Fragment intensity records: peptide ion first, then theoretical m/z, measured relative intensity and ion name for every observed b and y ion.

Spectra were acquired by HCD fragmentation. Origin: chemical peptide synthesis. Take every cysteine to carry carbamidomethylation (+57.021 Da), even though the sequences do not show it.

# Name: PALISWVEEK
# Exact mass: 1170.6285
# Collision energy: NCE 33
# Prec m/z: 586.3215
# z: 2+
m/z | RelativeIntensity | annotation
:-: | :-: | :-:
147.113 | 17 | y1
169.097 | 100 | b2
276.155 | 14 | y2
282.181 | 75 | b3
395.265 | 9 | b4
405.198 | 13 | y3
482.297 | 4 | b5
504.266 | 16 | y4
537.795 | 2 | y9++
668.377 | 4 | b6
690.346 | 13 | y5
777.378 | 54 | y6
890.462 | 36 | y7
1003.546 | 41 | y8
1074.583 | 24 | y9

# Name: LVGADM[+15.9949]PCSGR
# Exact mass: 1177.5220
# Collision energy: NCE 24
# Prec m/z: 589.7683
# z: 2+
m/z | RelativeIntensity | annotation
:-: | :-: | :-:
175.119 | 1 | y1
213.160 | 38 | b2
232.140 | 2 | y2
270.181 | 10 | b3
288.632 | 1 | y5++
319.172 | 3 | y3
341.218 | 6 | b4
362.149 | 3 | y6++
419.663 | 5 | y7++
455.181 | 3 | y8++
456.245 | 6 | b5
479.203 | 2 | y4
483.692 | 50 | y9++
533.226 | 27 | y10++
576.256 | 47 | y5
603.281 | 8 | b6
723.291 | 15 | y6
838.318 | 23 | y7
860.364 | 1 | b8
909.355 | 7 | y8
947.396 | 1 | b9
966.377 | 100 | y9
1065.445 | 2 | y10

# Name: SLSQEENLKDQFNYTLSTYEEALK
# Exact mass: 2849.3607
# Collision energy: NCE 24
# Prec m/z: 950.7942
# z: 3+
m/z | RelativeIntensity | annotation
:-: | :-: | :-:
147.113 | 8 | y1
201.123 | 21 | b2
260.197 | 3 | y2
288.155 | 8 | b3
331.234 | 6 | y3
416.214 | 5 | b4
460.277 | 7 | y4
545.257 | 8 | b5
589.319 | 9 | y5
636.807 | 7 | b11++
674.299 | 6 | b6
710.341 | 13 | b12++
752.383 | 23 | y6
767.363 | 16 | b13++
788.342 | 5 | b7
848.894 | 28 | b14++
853.430 | 32 | y7
853.917 | 3 | y14++
899.418 | 14 | b15++
901.426 | 15 | b8
940.462 | 100 | y8
955.960 | 6 | b16++
975.478 | 17 | y16++
999.476 | 3 | b17++
1032.020 | 6 | y17++
1053.546 | 60 | y9
1089.042 | 11 | y18++
1144.548 | 8 | b10
1153.563 | 16 | y19++
1154.594 | 79 | y10
1196.053 | 4 | b20++
1218.084 | 14 | y20++
1272.607 | 15 | b11
1282.114 | 4 | y21++
1317.657 | 33 | y11
1325.630 | 22 | y22++
1419.675 | 8 | b12
1431.700 | 13 | y12
1533.718 | 5 | b13
1578.769 | 4 | y13

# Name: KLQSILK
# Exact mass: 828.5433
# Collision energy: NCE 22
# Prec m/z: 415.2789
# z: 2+
m/z | RelativeIntensity | annotation
:-: | :-: | :-:
147.113 | 44 | y1
242.186 | 10 | b2
260.197 | 14 | y2
285.684 | 1 | b5++
351.231 | 1 | y6++
370.245 | 3 | b3
373.281 | 1 | y3
457.277 | 2 | b4
460.313 | 13 | y4
570.361 | 27 | b5
588.372 | 55 | y5
683.445 | 43 | b6
701.456 | 100 | y6

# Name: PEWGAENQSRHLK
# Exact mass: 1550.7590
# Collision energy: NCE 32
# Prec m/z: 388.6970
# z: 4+
m/z | RelativeIntensity | annotation
:-: | :-: | :-:
147.113 | 50 | y1
185.124 | 3 | y4+++
227.103 | 39 | b2
260.197 | 20 | y2
320.698 | 6 | y5++
384.727 | 10 | y6++
397.256 | 4 | y3
413.182 | 12 | b3
441.749 | 64 | y7++
469.225 | 9 | b12+++
470.203 | 100 | b4
506.270 | 44 | y8++
541.241 | 20 | b5
541.789 | 6 | y9++
553.357 | 4 | y4
570.299 | 7 | y10++
640.389 | 15 | y5

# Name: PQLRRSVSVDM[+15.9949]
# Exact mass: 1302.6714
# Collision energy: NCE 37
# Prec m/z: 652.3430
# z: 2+
m/z | RelativeIntensity | annotation
:-: | :-: | :-:
166.053 | 14 | y1
226.119 | 12 | b2
281.080 | 8 | y2
326.206 | 3 | b5++
369.722 | 4 | b6++
380.149 | 2 | y3
462.772 | 7 | b8++
495.304 | 3 | b4
512.307 | 5 | b9++
569.820 | 100 | b10++

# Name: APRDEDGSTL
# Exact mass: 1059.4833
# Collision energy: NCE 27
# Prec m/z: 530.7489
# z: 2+
m/z | RelativeIntensity | annotation
:-: | :-: | :-:
132.102 | 41 | y1
169.097 | 1 | b2
233.150 | 69 | y2
320.182 | 3 | y3
325.198 | 2 | b3
342.651 | 3 | b6++
371.162 | 5 | b7++
414.678 | 8 | b8++
440.225 | 3 | b4
465.202 | 8 | b9++
495.230 | 2 | y9++
569.268 | 11 | b5
684.295 | 25 | b6
741.316 | 54 | b7
828.348 | 100 | b8
892.401 | 3 | y8
929.396 | 68 | b9

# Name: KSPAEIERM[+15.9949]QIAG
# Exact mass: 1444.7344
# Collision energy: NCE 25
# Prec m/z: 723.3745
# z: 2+
m/z | RelativeIntensity | annotation
:-: | :-: | :-:
147.076 | 3 | y2
216.134 | 27 | b2
260.160 | 3 | y3
384.224 | 2 | b4
388.219 | 2 | y4
513.267 | 7 | b5
535.254 | 1 | y5
593.798 | 26 | b10++
615.811 | 95 | y11++
626.351 | 6 | b6
650.340 | 100 | b11++
659.327 | 20 | y12++
685.858 | 67 | b12++
755.393 | 5 | b7
820.398 | 13 | y7
933.482 | 15 | y8
1062.525 | 8 | y9
1133.562 | 6 | y10
1186.589 | 1 | b10
1230.615 | 36 | y11
1299.673 | 3 | b11
1317.647 | 13 | y12

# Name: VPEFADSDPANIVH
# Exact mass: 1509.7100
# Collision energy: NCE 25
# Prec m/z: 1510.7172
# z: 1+
m/z | RelativeIntensity | annotation
:-: | :-: | :-:
650.362 | 100 | y6
765.389 | 5 | y7
852.421 | 20 | y8
861.362 | 14 | b8
967.448 | 4 | y9
1029.452 | 8 | b10
1143.495 | 10 | b11
1185.553 | 7 | y11
1256.579 | 28 | b12
1314.596 | 18 | y12
1355.648 | 54 | b13

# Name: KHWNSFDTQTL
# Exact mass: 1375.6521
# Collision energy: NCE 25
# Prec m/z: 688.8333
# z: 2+
m/z | RelativeIntensity | annotation
:-: | :-: | :-:
132.102 | 9 | y1
233.150 | 70 | y2
266.161 | 17 | b2
361.208 | 7 | y3
452.240 | 15 | b3
458.209 | 8 | b7++
462.256 | 7 | y4
508.733 | 15 | b8++
566.283 | 6 | b4
572.762 | 56 | b9++
623.286 | 100 | b10++
653.315 | 9 | b5
800.384 | 10 | b6
811.383 | 3 | y7
915.411 | 28 | b7
925.426 | 5 | y8
1016.458 | 22 | b8
1111.505 | 4 | y9
1144.517 | 46 | b9
1245.565 | 4 | b10